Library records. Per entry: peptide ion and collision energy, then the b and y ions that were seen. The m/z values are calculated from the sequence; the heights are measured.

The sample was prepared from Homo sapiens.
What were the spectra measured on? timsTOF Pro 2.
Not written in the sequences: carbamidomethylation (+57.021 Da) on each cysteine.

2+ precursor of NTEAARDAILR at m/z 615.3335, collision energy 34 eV
-----
216.098 575 (b2+)
472.324 999 (y4+)
587.351 556 (y5+)
758.343 744 (b7+)
829.380 858 (b8+)
942.464 650 (b9+)
1014.569 283 (y9+)
1055.548 424 (b10+)
-----

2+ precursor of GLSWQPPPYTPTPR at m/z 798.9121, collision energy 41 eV
-----
272.172 579 (y2+)
571.320 480 (y5+)
572.283 679 (b5+)
669.336 762 (b6+)
766.388 442 (b7+)
831.436 328 (y7+)
928.489 686 (y8+)
1025.542 999 (y9+)
1026.504 427 (b9+)
1153.600 511 (y10+)
1339.679 229 (y11+)
1426.711 473 (y12+)
-----

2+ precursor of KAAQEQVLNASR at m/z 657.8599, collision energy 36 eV
-----
271.176 873 (b3+)
447.231 601 (y4+)
560.315 621 (y5+)
755.405 378 (b7+)
787.442 87 (y7+)
916.485 999 (y8+)
982.532 194 (b9+)
1044.543 553 (y9+)
1115.580 689 (y10+)
1186.617 553 (y11+)
-----

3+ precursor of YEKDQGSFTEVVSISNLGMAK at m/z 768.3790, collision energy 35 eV
-----
349.190 136 (y3+)
406.212 404 (y4+)
417.231 445 (y8++)
421.208 223 (b3+)
510.281 263 (y10++)
528.735 340 (b9++)
536.235 223 (b4+)
559.816 450 (y11++)
593.257 654 (b10++)
624.337 440 (y12++)
633.339 295 (y6+)
642.791 672 (b11++)
664.294 354 (b5+)
692.325 327 (b12++)
720.371 808 (y7+)
721.315 95 (b6+)
735.841 368 (b13++)
808.347 241 (b7+)
833.455 522 (y8+)
835.899 858 (b15++)
920.487 999 (y9+)
955.416 254 (b8+)
1006.012 608 (y19++)
1019.555 291 (y10+)
1056.463 150 (b9+)
1118.624 45 (y11+)
1185.506 500 (b10+)
1247.666 100 (y12+)
1284.574 272 (b11+)
1348.714 254 (y13+)
1383.643 281 (b12+)
1470.675 191 (b13+)
-----

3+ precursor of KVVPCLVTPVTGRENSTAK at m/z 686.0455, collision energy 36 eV
-----
218.150 219 (y2+)
327.239 430 (b3+)
424.292 215 (b4+)
482.246 89 (y9++)
520.273 231 (y5+)
580.307 755 (y11++)
584.323 93 (b5+)
630.831 272 (y12++)
680.365 366 (y13++)
736.907 325 (y14++)
768.932 219 (b14++)
796.475 106 (b7+)
816.922 296 (y15++)
862.438 268 (y8+)
865.449 999 (y16++)
897.523 146 (b8+)
914.983 443 (y17++)
955.512 187 (b18++)
963.485 235 (y9+)
964.517 187 (y18++)
1062.554 162 (y10+)
1159.607 414 (y11+)
1260.654 134 (y12+)
1359.723 199 (y13+)
1632.837 252 (y15+)
-----

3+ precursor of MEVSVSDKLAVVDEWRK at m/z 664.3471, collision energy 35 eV
-----
261.090 652 (b2+)
360.159 479 (b3+)
416.719 449 (y6++)
447.191 270 (b4+)
489.293 500 (y3+)
495.252 556 (b9++)
558.314 296 (y9++)
618.336 341 (y4+)
622.362 418 (y10++)
687.353 489 (b13++)
723.391 525 (y12++)
733.363 489 (y5+)
772.925 805 (y13++)
816.441 454 (y14++)
832.431 352 (y6+)
865.975 999 (y15++)
876.413 540 (b8+)
930.497 489 (y16++)
931.500 357 (y7+)
1002.537 301 (y8+)
1115.621 245 (y9+)
-----

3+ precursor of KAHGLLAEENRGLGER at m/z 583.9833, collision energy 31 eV
-----
337.198 250 (b3+)
401.220 412 (y7++)
465.741 308 (y8++)
507.304 552 (b5+)
531.289 238 (y5+)
565.781 354 (y10++)
620.388 320 (b6+)
622.323 610 (y11++)
678.865 558 (y12++)
707.376 831 (y13++)
775.905 900 (y14++)
788.416 505 (b15++)
801.433 192 (y7+)
811.424 999 (y15++)
-----

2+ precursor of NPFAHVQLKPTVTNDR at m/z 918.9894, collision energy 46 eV
-----
505.237 244 (y4+)
567.267 341 (b5+)
604.305 999 (y5+)
666.336 792 (b6+)
802.405 548 (y7+)
930.500 695 (y8+)
1035.573 792 (b9+)
1043.584 597 (y9+)
1171.643 536 (y10+)
1407.770 122 (y12+)
-----

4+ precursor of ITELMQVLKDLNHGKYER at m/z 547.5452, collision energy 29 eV
-----
215.139 311 (b2+)
304.162 333 (y2+)
326.674 594 (y5++)
344.182 688 (b3+)
395.204 960 (y6++)
508.767 644 (y8++)
566.281 999 (y9++)
595.320 289 (y4+)
630.328 688 (y10++)
652.341 588 (y5+)
686.870 522 (y11++)
716.365 422 (b6+)
736.404 389 (y12++)
789.400 272 (y6+)
800.434 833 (y13++)
815.433 239 (b7+)
865.954 355 (y14++)
903.443 294 (y7+)
922.496 572 (y15++)
942.506 200 (b16++)
1016.527 61 (y8+)
1131.554 289 (y9+)
-----